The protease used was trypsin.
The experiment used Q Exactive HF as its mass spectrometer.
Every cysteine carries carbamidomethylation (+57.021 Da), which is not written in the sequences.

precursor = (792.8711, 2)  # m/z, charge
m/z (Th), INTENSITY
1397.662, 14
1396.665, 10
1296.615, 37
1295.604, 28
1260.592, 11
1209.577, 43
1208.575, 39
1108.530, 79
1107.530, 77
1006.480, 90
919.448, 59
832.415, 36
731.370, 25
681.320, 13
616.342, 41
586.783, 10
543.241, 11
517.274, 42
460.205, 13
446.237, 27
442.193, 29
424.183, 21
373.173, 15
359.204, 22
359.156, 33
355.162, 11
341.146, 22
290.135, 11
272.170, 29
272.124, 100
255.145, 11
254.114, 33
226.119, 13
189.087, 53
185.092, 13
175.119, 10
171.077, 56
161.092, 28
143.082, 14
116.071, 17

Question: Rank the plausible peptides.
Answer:
- STTSTTSSTDVASSPR	confident

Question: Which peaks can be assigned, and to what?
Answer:
161.092,a2
171.077,b2-H2O
175.119,y1
185.092,int SP
189.087,b2
255.145,y2-NH3
272.124,b3-H2O
272.170,y2
290.135,b3
359.156,b4-H2O
359.204,y3
373.173,int DVAS
446.237,y4
460.205,b5-H2O
517.274,y5
616.342,y6
731.370,y7
832.415,y8
919.448,y9
1006.480,y10
1107.530,y11
1108.530,y11 13C
1208.575,y12
1209.577,y12 13C
1295.604,y13
1296.615,y13 13C
1396.665,y14
1397.662,y14 13C

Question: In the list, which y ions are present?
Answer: y1, y2, y3, y4, y5, y6, y7, y8, y9, y10, y11, y12, y13 and y14.

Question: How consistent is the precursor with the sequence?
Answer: That is an error of +0.1 ppm, since the calculated m/z is 792.8710.

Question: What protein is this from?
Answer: Heat shock protein 20.6 (Q0ZLZ3, Locusta migratoria), residues 59 to 74.

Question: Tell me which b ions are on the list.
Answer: b2 and b3.